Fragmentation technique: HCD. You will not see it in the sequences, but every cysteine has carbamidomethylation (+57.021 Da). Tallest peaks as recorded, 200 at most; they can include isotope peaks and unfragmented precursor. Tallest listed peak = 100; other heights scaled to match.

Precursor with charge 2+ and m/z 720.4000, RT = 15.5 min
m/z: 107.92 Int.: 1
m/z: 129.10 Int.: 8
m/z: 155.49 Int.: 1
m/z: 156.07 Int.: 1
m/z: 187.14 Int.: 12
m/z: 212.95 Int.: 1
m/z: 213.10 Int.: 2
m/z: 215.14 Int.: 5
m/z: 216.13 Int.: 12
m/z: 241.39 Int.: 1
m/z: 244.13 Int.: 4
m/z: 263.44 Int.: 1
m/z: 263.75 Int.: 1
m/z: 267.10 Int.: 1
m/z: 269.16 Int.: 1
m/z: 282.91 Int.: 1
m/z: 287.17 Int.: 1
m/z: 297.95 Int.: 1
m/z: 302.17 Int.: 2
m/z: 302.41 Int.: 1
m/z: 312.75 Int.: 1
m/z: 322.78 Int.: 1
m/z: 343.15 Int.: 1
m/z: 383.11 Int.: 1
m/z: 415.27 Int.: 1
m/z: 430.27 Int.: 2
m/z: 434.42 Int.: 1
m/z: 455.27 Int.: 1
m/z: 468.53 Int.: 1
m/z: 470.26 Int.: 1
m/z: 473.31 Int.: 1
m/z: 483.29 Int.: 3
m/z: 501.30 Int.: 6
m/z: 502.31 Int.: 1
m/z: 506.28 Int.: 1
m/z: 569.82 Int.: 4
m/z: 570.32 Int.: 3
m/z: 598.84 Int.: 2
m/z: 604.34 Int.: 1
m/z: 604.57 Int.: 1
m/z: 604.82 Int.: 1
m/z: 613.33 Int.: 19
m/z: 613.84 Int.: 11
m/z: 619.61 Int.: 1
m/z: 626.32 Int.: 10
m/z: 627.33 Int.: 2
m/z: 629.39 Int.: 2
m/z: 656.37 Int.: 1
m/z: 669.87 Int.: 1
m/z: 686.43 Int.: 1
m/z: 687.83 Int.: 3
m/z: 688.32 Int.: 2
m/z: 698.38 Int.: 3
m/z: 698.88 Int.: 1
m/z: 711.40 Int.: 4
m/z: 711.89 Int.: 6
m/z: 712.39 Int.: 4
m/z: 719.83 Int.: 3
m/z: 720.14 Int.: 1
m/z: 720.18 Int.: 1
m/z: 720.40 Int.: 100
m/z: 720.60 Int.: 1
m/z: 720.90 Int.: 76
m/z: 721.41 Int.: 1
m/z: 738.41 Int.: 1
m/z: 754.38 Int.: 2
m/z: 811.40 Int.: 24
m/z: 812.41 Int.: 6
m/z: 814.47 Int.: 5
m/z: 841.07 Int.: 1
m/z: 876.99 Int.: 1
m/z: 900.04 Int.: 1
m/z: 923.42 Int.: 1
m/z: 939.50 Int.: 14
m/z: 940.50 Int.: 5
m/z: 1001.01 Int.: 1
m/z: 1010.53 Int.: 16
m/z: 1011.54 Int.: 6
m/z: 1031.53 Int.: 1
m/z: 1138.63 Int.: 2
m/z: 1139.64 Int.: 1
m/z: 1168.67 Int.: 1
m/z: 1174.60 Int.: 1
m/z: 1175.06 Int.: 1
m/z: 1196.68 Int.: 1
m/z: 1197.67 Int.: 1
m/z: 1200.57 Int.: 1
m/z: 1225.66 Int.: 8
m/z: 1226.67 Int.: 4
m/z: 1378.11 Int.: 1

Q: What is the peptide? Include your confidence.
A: TISKAKGQPREPQ
Match probability: 99%

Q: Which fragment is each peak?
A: 720.40 precursor++, 720.90 precursor++ isotope, 811.40 y7, 613.33 y11++, 1010.53 y9, 939.50 y8, 187.14 a2, 216.13 internal SK, 613.84 y11++ isotope, 626.32 y5, 1225.66 y11, 501.30 b5, 1011.54 y9 isotope, 711.89 precursor-NH3++, 812.41 y7 isotope, 814.47 b8, 215.14 b2, 940.50 y8 isotope, 569.82 y10++, 1226.67 y11 isotope, 711.40 precursor-H2O++, 244.13 y2, 712.39 precursor-NH3++ isotope, 483.29 b5-H2O, 570.32 y10++ isotope, 754.38 y6, 629.39 b6, 302.17 b3, 1138.63 y10, 627.33 y5 isotope, 598.84 b11++, 430.27 b4, 287.17 internal SKA, 1196.68 b11, 1197.67 b11 isotope, 604.82 y11-NH3++, 1139.64 y10 isotope, 415.27 internal SKAK, 502.31 b5 isotope, 470.26 y8++, 269.16 internal SKA-H2O

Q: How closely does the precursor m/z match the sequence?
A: Error -2.6 ppm vs. calculated m/z 720.4019.